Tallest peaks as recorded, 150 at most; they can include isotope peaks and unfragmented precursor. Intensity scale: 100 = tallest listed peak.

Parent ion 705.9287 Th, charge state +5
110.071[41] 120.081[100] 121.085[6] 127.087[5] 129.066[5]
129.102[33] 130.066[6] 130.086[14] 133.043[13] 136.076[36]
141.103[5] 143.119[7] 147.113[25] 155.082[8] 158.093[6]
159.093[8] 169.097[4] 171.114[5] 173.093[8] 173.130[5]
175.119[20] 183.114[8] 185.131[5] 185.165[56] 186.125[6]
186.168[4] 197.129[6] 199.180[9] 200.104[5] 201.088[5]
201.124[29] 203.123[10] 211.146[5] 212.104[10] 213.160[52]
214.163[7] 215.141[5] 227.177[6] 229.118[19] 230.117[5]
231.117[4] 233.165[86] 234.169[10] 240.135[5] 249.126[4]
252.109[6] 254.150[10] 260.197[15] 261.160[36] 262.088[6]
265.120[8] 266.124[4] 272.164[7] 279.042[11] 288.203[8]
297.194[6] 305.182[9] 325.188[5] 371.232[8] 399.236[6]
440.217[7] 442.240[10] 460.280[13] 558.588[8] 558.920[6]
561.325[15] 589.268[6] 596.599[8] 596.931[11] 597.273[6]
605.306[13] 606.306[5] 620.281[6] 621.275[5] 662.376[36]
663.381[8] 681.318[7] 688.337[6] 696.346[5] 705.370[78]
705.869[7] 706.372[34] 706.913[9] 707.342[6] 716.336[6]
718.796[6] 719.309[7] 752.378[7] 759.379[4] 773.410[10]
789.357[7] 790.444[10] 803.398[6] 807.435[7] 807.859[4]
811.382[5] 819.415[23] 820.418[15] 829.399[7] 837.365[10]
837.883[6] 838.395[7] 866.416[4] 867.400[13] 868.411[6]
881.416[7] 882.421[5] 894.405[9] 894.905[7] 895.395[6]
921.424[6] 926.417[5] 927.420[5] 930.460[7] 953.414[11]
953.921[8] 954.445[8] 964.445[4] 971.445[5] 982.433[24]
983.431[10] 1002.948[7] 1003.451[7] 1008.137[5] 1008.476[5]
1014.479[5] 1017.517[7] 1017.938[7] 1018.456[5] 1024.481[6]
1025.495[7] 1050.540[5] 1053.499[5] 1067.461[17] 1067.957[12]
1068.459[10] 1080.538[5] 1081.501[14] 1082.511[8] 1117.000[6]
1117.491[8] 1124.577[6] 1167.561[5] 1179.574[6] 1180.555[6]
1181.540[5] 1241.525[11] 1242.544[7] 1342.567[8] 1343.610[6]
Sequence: LVIPGGIDTSTHFHQTFM(ox)NATC(cam)VDDFYHGTK [fairly confident]
Modified residues: oxidation on M18 and carbamidomethylation on C22
Monoisotopic mass: 3524.6129 Da
Precursor mass error: -1.6 ppm
Explained intensity: 33%
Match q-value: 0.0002
Protein match: Dihydropyrimidinase-related protein 5 (DPYSL5, A0A5F9DL31)
Location: 155-185
Organism: Oryctolagus cuniculus
Order not shown by the fragments: L1-V2, P4-A20, G29-T30
Labelled peaks: 110.071 = imm. H | 120.081 = imm. F | 121.085 = imm. F 13C | 129.102 = y1-H2O | 130.086 = y1-NH3 | 133.043 = imm. C(cam) | 136.076 = imm. Y | 147.113 = y1 | 185.165 = a2 | 186.168 = a2 13C | 212.104 = PGG internal | 213.160 = b2 | 214.163 = b2 13C | 305.182 = y3 | 325.188 = IPGG internal | 440.217 = PGGID internal | 442.240 = y4 | 605.306 = y5 | 606.306 = y5 13C | 752.378 = y6 | 867.400 = y7 | 868.411 = y7 13C | 982.433 = y8 | 983.431 = y8 13C | 1067.461 = y28^3 | 1081.501 = y9 | 1082.511 = y9 13C | 1241.525 = y10 | 1342.567 = y11

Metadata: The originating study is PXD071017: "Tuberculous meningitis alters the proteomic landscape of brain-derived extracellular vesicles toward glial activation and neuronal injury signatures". The sample comes from Oryctolagus cuniculus. Peptides were produced with trypsin as the protease. MS used: Orbitrap Exploris 240.